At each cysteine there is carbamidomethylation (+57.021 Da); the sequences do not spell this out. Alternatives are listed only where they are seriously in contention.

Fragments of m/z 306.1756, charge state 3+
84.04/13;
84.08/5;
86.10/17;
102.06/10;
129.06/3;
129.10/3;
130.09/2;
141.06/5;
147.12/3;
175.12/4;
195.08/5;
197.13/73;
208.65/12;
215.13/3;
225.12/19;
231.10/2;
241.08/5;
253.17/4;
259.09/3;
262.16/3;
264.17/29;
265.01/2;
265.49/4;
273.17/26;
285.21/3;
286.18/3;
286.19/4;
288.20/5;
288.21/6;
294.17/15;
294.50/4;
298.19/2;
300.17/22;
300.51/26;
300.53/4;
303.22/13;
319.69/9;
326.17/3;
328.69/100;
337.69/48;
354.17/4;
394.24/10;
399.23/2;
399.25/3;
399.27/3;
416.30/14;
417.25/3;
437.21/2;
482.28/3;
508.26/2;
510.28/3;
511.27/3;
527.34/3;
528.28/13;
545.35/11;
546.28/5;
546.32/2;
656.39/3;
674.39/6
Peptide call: ELEELKR
ID confidence: about even
Alternatives: EIEELKR (less likely); ELEEIRK (less likely)
Observed mass: 915.505 Da
Assignments (first sequence):
| m/z | ion |
|---|---|
| 328.69 | y5-18^2 |
| 337.69 | y5^2 |
| 264.17 | y4-18^2 |
| 273.17 | y4^2 |
| 300.17 | prec-18^3 |
| 225.12 | b2-18 |
| 86.10 | Imm-L/I |
| 416.30 | y3 |
| 84.04 | Imm-E-18 |
| 303.22 | y2 |
| 208.65 | y3^2 |
| 545.35 | y4 |
| 102.06 | a1 |
| 394.24 | y6^2 |
| 674.39 | y5 |
| 84.08 | Imm-K-17 |
| 175.12 | y1 |
| 354.17 | b3-18 |
| 286.18 | y2-17 |
| 399.27 | y3-17 |

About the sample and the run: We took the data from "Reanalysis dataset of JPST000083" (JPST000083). Material from Homo sapiens was analysed. Recorded for this sample: strain: 414C2 induced pluripotent stem cell line; material: cells. The protease used was trypsin. These spectra were measured on TripleTOF 5600.